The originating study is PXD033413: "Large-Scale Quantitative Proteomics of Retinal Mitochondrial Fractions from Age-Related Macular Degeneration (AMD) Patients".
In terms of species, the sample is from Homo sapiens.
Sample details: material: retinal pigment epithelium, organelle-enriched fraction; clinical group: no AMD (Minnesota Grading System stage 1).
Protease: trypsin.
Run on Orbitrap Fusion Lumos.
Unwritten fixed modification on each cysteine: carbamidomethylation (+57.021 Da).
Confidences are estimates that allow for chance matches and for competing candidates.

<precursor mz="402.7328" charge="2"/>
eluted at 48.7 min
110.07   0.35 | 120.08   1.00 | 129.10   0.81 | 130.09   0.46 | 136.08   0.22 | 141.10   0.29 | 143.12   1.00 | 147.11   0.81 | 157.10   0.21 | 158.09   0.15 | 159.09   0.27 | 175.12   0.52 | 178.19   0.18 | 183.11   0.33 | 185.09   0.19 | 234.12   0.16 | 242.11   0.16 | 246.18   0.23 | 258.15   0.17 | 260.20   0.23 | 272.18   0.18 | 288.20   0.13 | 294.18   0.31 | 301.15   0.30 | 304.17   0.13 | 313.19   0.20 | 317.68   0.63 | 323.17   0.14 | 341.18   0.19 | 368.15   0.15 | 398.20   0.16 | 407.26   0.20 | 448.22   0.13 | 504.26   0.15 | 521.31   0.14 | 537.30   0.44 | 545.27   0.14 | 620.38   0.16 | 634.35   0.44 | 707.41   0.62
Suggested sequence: PSVNFLK 0.99
Mods: none | Molecular formula: C38H61N9O10 | Calculated monoisotopic mass: 803.4541 Da | Mass error: -3.8 ppm | Bonds covered: 6 of 6 | Neutral mass: 803.451 Da
Annotation: y1 147.11 | y2 260.20 | y3 407.26 | y4 521.31 | y5 620.38 | y6 707.41 | b2 185.09 | b4 398.20 | b5 545.27 | y1-H2O 129.10 | y1-NH3 130.09 | a2 157.10 | int(SVN) 301.15 | int(SVNF) 448.22 | immonium F 120.08